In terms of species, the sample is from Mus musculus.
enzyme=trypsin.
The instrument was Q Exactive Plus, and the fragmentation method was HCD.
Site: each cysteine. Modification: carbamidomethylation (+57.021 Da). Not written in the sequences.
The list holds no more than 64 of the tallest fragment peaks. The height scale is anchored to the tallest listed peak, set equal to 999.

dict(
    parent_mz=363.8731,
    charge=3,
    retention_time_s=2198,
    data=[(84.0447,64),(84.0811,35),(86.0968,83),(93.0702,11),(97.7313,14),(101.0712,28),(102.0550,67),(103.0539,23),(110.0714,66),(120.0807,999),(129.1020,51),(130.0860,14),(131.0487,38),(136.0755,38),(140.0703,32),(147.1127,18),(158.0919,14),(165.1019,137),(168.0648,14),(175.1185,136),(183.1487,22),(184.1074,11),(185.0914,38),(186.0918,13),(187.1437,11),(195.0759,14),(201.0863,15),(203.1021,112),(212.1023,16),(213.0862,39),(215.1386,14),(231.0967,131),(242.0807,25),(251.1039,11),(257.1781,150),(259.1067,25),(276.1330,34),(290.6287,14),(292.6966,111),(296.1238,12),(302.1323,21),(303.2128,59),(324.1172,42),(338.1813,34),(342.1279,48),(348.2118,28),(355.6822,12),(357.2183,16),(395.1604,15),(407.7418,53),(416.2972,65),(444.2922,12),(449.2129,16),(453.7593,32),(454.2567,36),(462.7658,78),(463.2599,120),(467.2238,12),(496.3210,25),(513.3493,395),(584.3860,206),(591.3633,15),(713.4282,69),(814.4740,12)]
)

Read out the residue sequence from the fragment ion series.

The precursor sits at m/z 363.8731 with charge 3+, so the neutral mass is 1088.597 Da.

We read the y series from the C-terminus, starting from water plus a proton (19.018):
y1 175.1185: +156.1007 = R
y2 303.2128: +128.0943 = K
y3 416.2972: +113.0844 = L/I
y4 513.3493: +97.0521 = P
y5 584.3860: +71.0367 = A
y6 713.4282: +129.0422 = E
y7 814.4740: +101.0458 = T
End of the y ladder to MH+: 275.13 = possibly F + Q, or K + M(+15.99)

Partial sequence: (275.13 Da)TEAPLKR. I and L are not distinguished.

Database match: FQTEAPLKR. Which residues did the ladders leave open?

275.13: FQ, 275.127 by calculation
The peptide's calculated mass is 1088.598 Da.

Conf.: 0.99
Ions assigned:
* 175.1185 = y1
* 303.2128 = y2
* 416.2972 = y3
* 513.3493 = y4
* 257.1781 = y4^2+
* 584.3860 = y5
* 292.6966 = y5^2+
* 713.4282 = y6
* 357.2183 = y6^2+
* 814.4740 = y7
* 407.7418 = y7^2+
* 276.1330 = b2
* 158.0919 = y1-17
* 496.3210 = y4-17
* 348.2118 = y6-18^2+
* 462.7658 = y8-18^2+
* 463.2599 = y8-17^2+
* 259.1067 = b2-17
* 201.0863 = internal EA
* 203.1021 = internal TE-28
* 213.0862 = internal TE-18
* 231.0967 = internal TE
* 302.1323 = internal TEA
* 84.0447 = Imm-E-18
* 84.0811 = Imm-K-17
* 86.0968 = Imm-L/I
* 101.0712 = Imm-Q
* 102.0550 = Imm-E
* 120.0807 = Imm-F